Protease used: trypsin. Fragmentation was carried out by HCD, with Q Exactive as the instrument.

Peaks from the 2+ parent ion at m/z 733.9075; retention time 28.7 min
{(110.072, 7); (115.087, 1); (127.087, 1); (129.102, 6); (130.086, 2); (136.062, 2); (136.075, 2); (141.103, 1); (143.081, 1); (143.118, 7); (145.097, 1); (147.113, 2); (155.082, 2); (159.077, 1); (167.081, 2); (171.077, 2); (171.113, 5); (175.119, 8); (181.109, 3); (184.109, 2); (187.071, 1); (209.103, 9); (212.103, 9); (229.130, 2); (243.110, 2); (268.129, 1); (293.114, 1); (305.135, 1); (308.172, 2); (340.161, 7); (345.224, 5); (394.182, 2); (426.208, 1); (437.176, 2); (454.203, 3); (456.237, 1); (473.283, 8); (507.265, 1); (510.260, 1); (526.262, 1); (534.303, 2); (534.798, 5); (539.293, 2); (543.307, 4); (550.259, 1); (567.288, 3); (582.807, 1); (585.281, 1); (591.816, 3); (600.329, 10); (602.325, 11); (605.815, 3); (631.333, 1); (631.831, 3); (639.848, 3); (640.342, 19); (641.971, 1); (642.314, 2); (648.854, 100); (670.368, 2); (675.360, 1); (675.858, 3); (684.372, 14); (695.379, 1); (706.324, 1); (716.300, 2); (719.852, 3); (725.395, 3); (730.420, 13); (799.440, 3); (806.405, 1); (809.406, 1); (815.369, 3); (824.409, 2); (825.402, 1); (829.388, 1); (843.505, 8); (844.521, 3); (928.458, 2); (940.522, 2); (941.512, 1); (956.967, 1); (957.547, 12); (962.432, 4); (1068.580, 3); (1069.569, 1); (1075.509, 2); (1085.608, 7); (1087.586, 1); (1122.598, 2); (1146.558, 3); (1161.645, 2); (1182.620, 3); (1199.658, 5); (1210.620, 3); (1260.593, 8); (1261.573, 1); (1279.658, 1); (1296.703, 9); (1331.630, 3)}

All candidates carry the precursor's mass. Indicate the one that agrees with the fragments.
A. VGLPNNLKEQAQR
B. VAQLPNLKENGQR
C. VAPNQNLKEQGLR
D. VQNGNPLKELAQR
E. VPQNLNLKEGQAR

C (VAPNQNLKEQGLR). Per candidate, the matched b and y ions number 2 for A, 5 for B, 16 for C, 2 for D and 2 for E.

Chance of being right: 0.99
Fragment matches:
| m/z | ion |
|---|---|
| 648.854 | y11^2 |
| 640.342 | y11-NH3^2 |
| 684.372 | y12^2 |
| 730.420 | y6 |
| 957.547 | y8 |
| 602.325 | y5 |
| 600.329 | y10^2 |
| 212.103 | internal PN |
| 1296.703 | y11 |
| 175.119 | y1 |
| 473.283 | y4 |
| 843.505 | y7 |
| 1085.608 | y9 |
| 143.118 | a2 |
| 340.161 | internal PNQ |
| 534.798 | y9-NH3^2 |
| 171.113 | b2 |
| 345.224 | y3 |
| 1199.658 | y10 |
| 543.307 | y9^2 |
| 639.848 | y11-H2O^2 |
| 591.816 | y10-NH3^2 |
| 454.203 | internal PNQN |
| 675.858 | y12-NH3^2 |
| 567.288 | internal PNQNL |
| 1068.580 | y9-NH3 |
| 725.395 | precursor-NH3^2 |
| 1182.620 | y10-NH3 |
| 534.303 | y9-H2O^2 |
| 940.522 | y8-NH3 |
| 243.110 | internal NQ |
| 1122.598 | b10 |
| 184.109 | internal PN-CO |
| 695.379 | internal PNQNLK |